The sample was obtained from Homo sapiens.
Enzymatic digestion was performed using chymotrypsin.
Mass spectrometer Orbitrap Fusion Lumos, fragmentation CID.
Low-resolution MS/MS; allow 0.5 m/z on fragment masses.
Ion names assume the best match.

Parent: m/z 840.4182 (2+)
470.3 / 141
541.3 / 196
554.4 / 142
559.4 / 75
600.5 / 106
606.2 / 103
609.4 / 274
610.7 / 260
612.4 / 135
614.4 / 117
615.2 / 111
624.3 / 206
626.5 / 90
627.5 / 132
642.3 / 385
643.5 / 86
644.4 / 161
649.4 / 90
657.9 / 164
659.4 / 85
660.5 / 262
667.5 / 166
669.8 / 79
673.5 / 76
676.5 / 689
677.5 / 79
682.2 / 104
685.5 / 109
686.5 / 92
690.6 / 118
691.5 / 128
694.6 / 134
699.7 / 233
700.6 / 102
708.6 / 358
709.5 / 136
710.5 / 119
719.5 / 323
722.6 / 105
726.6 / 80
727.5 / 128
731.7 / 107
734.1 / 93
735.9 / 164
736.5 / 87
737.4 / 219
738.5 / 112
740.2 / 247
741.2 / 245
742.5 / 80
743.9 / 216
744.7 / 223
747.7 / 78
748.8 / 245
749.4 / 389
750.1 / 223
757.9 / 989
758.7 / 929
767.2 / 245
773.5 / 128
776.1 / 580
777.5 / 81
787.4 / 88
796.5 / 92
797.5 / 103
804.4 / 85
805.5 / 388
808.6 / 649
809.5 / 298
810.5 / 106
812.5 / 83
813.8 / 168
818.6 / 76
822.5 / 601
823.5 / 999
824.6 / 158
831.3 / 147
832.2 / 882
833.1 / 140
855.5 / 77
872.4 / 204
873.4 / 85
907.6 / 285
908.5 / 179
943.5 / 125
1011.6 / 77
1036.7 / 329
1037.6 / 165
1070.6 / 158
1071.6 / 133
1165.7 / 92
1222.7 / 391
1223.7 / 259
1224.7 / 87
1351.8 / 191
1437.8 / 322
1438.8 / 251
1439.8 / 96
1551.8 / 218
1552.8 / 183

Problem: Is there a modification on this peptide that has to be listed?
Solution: No modifications to list.

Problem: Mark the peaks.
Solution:
  609.4 y5
  626.5 b6-H2O
  644.4 b6
  708.6 b13++
  719.5 y13++ or y6-H2O
  737.4 y6
  738.5 y6 iso1
  757.9 b14++
  773.5 b7
  808.6 y7
  809.5 y7 iso1
  855.5 b8-NH3
  872.4 b8
  873.4 b8 iso1
  907.6 y8
  908.5 y8 iso1
  943.5 b9
  1036.7 y9
  1037.6 y9 iso1
  1165.7 y10
  1222.7 y11
  1223.7 y11 iso1
  1437.8 y13
  1438.8 y13 iso1
  1551.8 y14
  1552.8 y14 iso1

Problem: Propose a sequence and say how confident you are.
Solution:
1. KNSQGEEVAQRSTVF, probability 99%